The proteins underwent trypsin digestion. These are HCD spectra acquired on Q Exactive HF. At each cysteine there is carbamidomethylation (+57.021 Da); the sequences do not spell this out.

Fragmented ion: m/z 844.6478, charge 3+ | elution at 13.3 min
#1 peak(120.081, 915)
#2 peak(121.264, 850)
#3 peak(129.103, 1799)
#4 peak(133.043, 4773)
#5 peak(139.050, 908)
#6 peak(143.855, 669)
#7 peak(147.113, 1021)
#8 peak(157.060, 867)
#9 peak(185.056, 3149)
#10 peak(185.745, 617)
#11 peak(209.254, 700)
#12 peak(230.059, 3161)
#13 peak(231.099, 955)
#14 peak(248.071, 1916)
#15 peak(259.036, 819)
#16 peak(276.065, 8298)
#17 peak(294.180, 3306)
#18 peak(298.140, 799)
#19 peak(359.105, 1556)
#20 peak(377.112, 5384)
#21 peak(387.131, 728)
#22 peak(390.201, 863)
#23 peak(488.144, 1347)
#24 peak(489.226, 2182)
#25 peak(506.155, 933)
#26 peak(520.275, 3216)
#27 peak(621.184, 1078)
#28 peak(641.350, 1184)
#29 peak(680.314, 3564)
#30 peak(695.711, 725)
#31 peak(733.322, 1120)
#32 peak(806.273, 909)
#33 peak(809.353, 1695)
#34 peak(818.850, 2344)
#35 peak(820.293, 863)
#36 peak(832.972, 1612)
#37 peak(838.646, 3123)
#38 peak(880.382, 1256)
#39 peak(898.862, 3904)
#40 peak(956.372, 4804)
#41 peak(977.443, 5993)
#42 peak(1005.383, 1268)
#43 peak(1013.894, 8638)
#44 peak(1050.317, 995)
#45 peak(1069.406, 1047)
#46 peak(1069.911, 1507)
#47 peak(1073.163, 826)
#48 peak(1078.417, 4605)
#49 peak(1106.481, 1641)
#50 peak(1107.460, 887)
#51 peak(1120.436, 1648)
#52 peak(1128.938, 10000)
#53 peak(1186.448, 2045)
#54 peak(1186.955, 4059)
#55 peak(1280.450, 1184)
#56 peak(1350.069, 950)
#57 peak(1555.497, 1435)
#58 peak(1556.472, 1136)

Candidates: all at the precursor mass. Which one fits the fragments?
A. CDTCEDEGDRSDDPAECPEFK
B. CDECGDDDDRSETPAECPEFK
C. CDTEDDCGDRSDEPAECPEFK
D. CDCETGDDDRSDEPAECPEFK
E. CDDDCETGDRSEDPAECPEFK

Answer: C (CDTEDDCGDRSDEPAECPEFK). The matched b and y ions number 14 for A, 12 for B, 21 for C, 13 for D and 14 for E.

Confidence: confident
Fragment matches:
147.113  y1
294.180  y2
520.275  y4
680.314  y5
809.353  y6
880.382  y7
977.443  y8
489.226  y8^2
1106.481  y9
818.850  y14^2
898.862  y15^2
956.372  y16^2
1013.894  y17^2
1078.417  y18^2
1128.938  y19^2
1186.448  y20^2
276.065  b2
377.112  b3
506.155  b4
621.184  b5
1555.497  b13
129.103  y1-H2O
1005.383  y17-NH3^2
1069.406  y18-H2O^2
1069.911  y18-NH3^2
1120.436  y19-NH3^2
359.105  b3-H2O
488.144  b4-H2O
133.043  a1
248.071  a2
838.646  precursor-H2O^3
231.099  int. TE
298.140  int. EPA
387.131  int. ECP
120.081  imm(F)
1186.955  y20^2 M+1